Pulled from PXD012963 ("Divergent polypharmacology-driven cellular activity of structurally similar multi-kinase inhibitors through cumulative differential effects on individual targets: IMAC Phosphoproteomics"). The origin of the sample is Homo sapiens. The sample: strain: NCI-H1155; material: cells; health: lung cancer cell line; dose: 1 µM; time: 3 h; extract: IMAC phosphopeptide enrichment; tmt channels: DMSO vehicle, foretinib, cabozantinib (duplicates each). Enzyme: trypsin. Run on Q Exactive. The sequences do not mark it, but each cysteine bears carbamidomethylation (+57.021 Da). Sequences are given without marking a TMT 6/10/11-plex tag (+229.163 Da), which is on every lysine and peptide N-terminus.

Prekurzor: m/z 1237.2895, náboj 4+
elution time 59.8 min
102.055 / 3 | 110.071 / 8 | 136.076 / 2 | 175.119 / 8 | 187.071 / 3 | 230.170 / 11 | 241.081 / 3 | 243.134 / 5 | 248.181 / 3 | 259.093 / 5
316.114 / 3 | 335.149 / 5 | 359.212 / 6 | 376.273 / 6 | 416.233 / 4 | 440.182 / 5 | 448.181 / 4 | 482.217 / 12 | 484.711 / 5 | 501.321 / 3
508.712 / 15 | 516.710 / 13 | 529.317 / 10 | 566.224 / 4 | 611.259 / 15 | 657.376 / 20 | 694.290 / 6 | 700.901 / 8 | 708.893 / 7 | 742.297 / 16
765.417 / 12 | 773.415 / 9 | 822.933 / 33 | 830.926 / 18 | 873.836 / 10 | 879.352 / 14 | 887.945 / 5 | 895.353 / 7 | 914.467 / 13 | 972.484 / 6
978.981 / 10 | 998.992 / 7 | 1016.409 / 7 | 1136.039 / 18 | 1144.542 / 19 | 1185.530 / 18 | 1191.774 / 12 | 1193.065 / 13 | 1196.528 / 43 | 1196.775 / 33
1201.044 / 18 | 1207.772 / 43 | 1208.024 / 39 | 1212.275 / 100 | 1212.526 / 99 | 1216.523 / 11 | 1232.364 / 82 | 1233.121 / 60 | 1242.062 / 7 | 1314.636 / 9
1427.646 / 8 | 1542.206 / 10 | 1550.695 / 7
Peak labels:
y1: 175.119
y2: 335.149
y3: 482.217
y4: 611.259
y5: 742.297
y6: 879.352
y6²⁺: 440.182
y7: 1016.409
y7²⁺: 508.712
y8²⁺: 566.224
y13²⁺: 873.836
b1: 359.212
b2: 416.233
b3: 529.317
b4: 657.376
b8²⁺: 708.893
b9²⁺: 773.415
b10²⁺: 830.926
b11²⁺: 887.945
b23²⁺: 1542.206
b16-H3PO4²⁺: 1144.542
a3: 501.321
prec-H3PO4⁴⁺: 1212.275
int EGE: 316.114
immonium E: 102.055
immonium H: 110.071
cleaved tag: 230.170
prec-H3PO4⁴⁺ iso1: 1212.526
Possible sequences:
- EGIQW(ox)EAKEDNS(ph)EGEEILEEVGGDLEEEDDHHMEFCR via the M+2 peak - 55%
- EGIQWEAKEDNS(ph)EGEEILEEVGGDLEEEDDHHM(ox)EFCR via the M+2 peak - 30%
- EGIQWEAKEDNS(ph)EGEEILEEVGGDLEEEDDHH(ox)MEFCR via the M+2 peak - 5%
- EGIQWEAKEDNS(ph)EGEEILEEVGGDLEEEDDH(ox)HMEFCR via the M+2 peak - 5%
Positional isomers that this scan does not fully resolve.
Organism: Homo sapiens